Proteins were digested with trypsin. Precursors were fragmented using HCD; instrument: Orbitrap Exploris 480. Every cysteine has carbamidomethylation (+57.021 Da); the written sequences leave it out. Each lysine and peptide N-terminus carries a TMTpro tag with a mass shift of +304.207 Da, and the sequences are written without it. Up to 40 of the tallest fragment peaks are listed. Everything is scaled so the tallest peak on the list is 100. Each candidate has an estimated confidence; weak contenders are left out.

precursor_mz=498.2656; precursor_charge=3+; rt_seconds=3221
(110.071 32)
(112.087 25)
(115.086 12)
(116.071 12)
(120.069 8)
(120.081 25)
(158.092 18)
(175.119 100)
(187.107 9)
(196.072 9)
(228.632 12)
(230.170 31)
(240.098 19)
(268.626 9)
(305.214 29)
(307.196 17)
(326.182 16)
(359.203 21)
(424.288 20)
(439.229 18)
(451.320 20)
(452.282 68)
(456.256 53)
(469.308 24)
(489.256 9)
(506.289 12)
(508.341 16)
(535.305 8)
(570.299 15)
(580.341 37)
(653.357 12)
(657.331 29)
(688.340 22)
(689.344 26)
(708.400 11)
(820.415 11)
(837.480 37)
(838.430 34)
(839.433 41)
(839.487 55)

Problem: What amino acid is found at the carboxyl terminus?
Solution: R, that is, arginine.

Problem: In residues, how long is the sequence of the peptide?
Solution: 10 residues in total.

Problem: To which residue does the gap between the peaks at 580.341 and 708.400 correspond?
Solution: Subtraction gives 128.059, which matches the residue mass of glutamine (Q) (128.059).

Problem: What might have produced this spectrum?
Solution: FQQQSNPPSR
Posterior probability: 99%
Alternative assignments: none found

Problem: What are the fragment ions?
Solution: 175.119 (y1); 452.282 (b1); 456.256 (y4); 580.341 (b2); 657.331 (y6); 305.214 (intact tag); 120.081 (immonium F); 112.087 (immonium R-NH3); 359.203 (y3); 424.288 (a1); 439.229 (y4-NH3); 158.092 (y1-NH3); 570.299 (y5); 228.632 (y4^2); 708.400 (b3)

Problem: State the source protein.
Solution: Protein TANC1 (TANC1, Q9C0D5), residues 1733 to 1742.

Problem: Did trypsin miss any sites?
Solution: Zero missed sites.

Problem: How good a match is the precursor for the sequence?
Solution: The theoretical value, m/z 498.2658, yields a relative error of -0.3 ppm.